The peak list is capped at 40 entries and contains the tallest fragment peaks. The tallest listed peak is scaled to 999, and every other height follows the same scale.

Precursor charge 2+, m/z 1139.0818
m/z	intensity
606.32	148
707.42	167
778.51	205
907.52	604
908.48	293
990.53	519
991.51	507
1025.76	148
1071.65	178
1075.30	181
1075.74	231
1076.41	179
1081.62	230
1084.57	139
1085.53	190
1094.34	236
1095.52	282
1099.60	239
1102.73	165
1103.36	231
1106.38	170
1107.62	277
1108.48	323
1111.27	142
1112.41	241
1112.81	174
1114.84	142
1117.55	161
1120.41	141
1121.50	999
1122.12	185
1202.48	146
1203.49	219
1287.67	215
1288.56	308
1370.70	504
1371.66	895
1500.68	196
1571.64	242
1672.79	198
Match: (tmtpro)-TTVTAEPAPDGIEETGTGAR, probability 0.90
PTMs: a TMTpro tag on the N-terminus
Chemical formula: C89[13C]7H158N24[15N]2O37
Calculated mass: 2276.1457 Da
Error: +1.5 ppm
Share of listed intensity explained: 28%
Taxon: Streptomyces formicae
Neutral mass: 2276.149 Da
Residues the ladder does not order: T1-V3, P7-A8, P9-D10, G11-R20
Assigned peaks: 606.32 b(3), 707.42 b(4), 778.51 b(5), 907.52 b(6), 908.48 b(6) iso1, 990.53 y(10), 1075.74 b(8), 1202.48 y(12), 1287.67 b(10), 1370.70 y(14)

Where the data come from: Organism: Streptomyces formicae. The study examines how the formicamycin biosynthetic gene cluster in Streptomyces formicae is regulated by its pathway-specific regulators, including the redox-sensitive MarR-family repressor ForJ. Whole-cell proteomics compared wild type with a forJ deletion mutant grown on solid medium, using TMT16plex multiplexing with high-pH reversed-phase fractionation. Sample conditions: material: whole-cell biomass; medium: SFM agar; time: 5 days growth. For digestion, trypsin was used. Mass spectrometer: Orbitrap Eclipse. Fragmentation method: CID. Fragment masses are of low resolution, good to about 0.5 m/z.